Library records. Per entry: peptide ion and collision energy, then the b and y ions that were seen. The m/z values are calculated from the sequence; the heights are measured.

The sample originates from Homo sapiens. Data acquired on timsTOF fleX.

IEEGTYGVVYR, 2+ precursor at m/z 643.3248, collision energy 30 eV
243.134 64 (b2)
372.177 48 (b3)
429.198 60 (b4)
437.251 45 (y3)
530.246 100 (b5)
536.319 54 (y4)
593.341 61 (y5)
693.309 90 (b6)
750.330 22 (b7)
756.404 74 (y6)
849.399 51 (b8)
857.452 40 (y7)
914.473 99 (y8)
948.467 69 (b9)
1043.516 72 (y9)
1172.558 44 (y10)

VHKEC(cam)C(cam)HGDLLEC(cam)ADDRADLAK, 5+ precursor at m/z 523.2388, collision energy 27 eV
331.234 34 (y3)
337.203 40 (y6++)
394.717 33 (y7++)
452.230 41 (y8++)
476.200 33 (b7++)
487.749 50 (y9++)
517.298 17 (y5)
562.224 99 (b9++)
567.764 84 (y10++)
618.766 100 (b10++)
632.285 52 (y11++)
654.303 4 (b5)
673.399 24 (y6)
675.308 54 (b11++)
688.827 37 (y12++)
739.829 29 (b12++)
745.369 36 (y13++)
788.426 31 (y7)
814.333 4 (b6)
819.845 25 (b13++)
903.453 27 (y8)
951.392 13 (b7)
974.490 17 (y9)
1008.414 24 (b8)
1048.441 17 (b17++)
1123.441 30 (b9)
1124.475 20 (y19++)
1134.521 35 (y10)
1236.525 20 (b10)

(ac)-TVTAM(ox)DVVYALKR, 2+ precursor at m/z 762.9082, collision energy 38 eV
303.214 38 (y2)
415.219 41 (b4)
416.298 91 (y3)
487.335 67 (y4)
562.254 49 (b5)
650.398 55 (y5)
677.281 66 (b6)
749.467 100 (y6)
776.349 43 (b7)
848.535 58 (y7)
875.418 50 (b8)
963.562 95 (y8)
1109.518 8 (b10)

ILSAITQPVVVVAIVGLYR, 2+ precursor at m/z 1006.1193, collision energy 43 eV
314.207 44 (b3)
385.245 91 (b4)
498.329 70 (b5)
508.288 58 (y4)
599.376 100 (b6)
720.440 27 (y6)
727.435 83 (b7)
791.477 55 (y7)
890.546 71 (y8)
923.556 54 (b9)
989.614 55 (y9)
1022.624 31 (b10)
1088.683 64 (y10)
1121.693 24 (b11)
1220.761 50 (b12)
1284.804 80 (y12)
1404.882 14 (b14)

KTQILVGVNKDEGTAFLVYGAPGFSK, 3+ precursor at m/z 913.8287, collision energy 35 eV
535.287 86 (y5)
598.854 100 (b11++)
606.325 23 (y6)
663.346 64 (y7)
663.375 41 (b12++)
826.409 69 (y8)
908.004 63 (b17++)
925.478 58 (y9)
1038.562 29 (y10)
1067.581 46 (b20++)
1081.673 56 (b10)
1297.187 43 (b25++)

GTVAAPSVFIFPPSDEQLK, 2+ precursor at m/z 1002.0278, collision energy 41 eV
329.182 31 (b4)
400.219 100 (b5)
497.272 46 (b6)
584.304 53 (b7)
683.372 35 (b8)
816.410 34 (y7)
830.441 33 (b9)
913.463 84 (y8)
943.525 27 (b10)
1060.531 27 (y9)
1090.593 29 (b11)
1173.615 8 (y10)
1320.683 30 (y11)
1603.837 21 (y14)
1674.874 12 (y15)